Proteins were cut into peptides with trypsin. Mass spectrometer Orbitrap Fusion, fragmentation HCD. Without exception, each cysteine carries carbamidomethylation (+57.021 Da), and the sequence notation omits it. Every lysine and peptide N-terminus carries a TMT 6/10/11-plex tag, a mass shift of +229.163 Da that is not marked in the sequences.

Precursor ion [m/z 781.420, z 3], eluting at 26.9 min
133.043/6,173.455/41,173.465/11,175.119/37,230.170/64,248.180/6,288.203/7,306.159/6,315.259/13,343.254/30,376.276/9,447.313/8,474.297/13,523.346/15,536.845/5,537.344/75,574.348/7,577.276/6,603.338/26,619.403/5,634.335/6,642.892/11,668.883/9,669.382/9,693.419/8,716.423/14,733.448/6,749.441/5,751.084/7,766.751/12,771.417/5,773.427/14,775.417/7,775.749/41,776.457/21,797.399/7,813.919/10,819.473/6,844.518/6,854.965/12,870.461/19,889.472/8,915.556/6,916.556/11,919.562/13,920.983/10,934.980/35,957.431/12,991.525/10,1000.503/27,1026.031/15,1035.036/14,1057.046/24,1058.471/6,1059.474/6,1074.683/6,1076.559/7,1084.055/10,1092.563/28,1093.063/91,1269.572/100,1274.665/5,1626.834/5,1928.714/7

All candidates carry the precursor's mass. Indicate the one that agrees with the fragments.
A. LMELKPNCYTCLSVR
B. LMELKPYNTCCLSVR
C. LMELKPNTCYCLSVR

LMELKPNTCYCLSVR (C). Matched b and y ion counts: 18 for A, 16 for B and 22 for C.

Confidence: confident, 99%
Assigned peaks: 175.119 -> y1 | 634.335 -> y5 | 797.399 -> y6 | 957.431 -> y7 | 1058.471 -> y8 | 1269.572 -> y10 | 1626.834 -> y11 | 813.919 -> y11^2 | 870.461 -> y12^2 | 1000.503 -> y14^2 | 343.254 -> b1 | 474.297 -> b2 | 603.338 -> b3 | 716.423 -> b4 | 537.344 -> b5^2 | 642.892 -> b7^2 | 693.419 -> b8^2 | 773.427 -> b9^2 | 854.965 -> b10^2 | 934.980 -> b11^2 | 991.525 -> b12^2 | 1035.036 -> b13^2 | 1026.031 -> b13-18^2 | 315.259 -> a1 | 775.417 -> precursor-18^3 | 775.749 -> precursor-17^3 | 133.043 -> Imm-C(cam) | 230.170 -> cleaved tag | 1059.474 -> y8+i